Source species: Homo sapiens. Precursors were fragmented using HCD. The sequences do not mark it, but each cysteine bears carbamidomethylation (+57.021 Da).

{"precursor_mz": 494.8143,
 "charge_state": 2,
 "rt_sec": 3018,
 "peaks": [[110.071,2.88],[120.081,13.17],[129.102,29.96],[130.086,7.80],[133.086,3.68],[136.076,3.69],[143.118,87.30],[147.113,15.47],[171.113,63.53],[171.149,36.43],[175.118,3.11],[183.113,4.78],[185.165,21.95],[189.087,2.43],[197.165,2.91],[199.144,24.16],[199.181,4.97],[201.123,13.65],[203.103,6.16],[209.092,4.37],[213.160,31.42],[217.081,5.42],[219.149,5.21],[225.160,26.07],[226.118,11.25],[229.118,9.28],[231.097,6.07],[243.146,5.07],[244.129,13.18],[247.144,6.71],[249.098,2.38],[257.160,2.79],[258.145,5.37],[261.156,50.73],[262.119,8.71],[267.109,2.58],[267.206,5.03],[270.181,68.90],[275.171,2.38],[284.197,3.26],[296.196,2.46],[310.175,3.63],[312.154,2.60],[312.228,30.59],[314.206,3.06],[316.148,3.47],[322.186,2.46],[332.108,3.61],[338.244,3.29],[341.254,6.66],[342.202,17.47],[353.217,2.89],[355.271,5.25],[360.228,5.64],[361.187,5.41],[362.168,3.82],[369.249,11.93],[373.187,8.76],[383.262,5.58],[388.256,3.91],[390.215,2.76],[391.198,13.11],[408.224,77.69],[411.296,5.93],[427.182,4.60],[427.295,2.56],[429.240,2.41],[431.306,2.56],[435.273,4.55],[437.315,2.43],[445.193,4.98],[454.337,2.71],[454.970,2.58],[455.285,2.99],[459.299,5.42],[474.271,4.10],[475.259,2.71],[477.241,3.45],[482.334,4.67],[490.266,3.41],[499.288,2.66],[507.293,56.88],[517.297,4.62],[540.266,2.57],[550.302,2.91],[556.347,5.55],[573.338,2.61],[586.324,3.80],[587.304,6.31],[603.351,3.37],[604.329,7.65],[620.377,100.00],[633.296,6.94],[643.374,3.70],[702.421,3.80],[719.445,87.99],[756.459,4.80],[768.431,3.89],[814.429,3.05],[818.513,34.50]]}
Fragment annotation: {"immonium F": 120.081, "y1-18": 129.102, "y1-17": 130.086, "a2": 143.118, "y1": 147.113, "b2": 171.113, "internal VV-28": 171.149, "internal LV-28": 185.165, "internal VV": 199.144, "internal LV": 213.160, "internal VF-28": 219.149, "y2-18": 243.146, "y2-17": 244.129, "internal VF": 247.144, "y2": 261.156, "internal FN": 262.119, "b3": 270.181, "internal LVV": 312.228, "a4": 341.254, "y6^2+": 360.228, "internal VFN": 361.187, "b4": 369.249, "y3-18": 390.215, "y3-17": 391.198, "y3": 408.224, "internal VVLV": 411.296, "a5": 454.337, "internal VLVF": 459.299, "internal LVFN": 474.271, "b5": 482.334, "y4-17": 490.266, "y4": 507.293, "y5-17": 603.351, "y5": 620.377, "y6-17": 702.421, "y6": 719.445, "y7": 818.513}
Proposed sequence: GLVVLVFNK, probability 99%
Calculated monoisotopic mass: 987.6117 Da; Precursor mass error: +2.4 ppm; Bonds covered: 7 of 8; From protein: Nucleoporin p54 (NUP54, Q7Z3B4); Protein positions: 189-197; Neutral mass: 987.614 Da